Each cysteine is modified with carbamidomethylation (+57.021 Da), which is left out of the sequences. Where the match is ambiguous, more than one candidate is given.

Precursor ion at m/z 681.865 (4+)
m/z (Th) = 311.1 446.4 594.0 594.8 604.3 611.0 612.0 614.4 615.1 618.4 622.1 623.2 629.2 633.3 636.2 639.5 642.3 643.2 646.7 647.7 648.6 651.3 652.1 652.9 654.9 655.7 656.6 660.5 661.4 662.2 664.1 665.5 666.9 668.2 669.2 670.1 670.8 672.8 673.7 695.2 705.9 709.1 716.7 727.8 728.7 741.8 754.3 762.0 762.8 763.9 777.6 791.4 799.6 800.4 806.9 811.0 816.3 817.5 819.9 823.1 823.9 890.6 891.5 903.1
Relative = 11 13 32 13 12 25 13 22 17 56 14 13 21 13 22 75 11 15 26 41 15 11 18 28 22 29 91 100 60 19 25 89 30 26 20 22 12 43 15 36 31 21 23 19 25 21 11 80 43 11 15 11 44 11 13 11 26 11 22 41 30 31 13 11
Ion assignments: none made
Top hit: none found

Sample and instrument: Digestion: trypsin. Method used for fragmentation: CID. Fragments were measured at unit resolution, so match them within 0.5 m/z.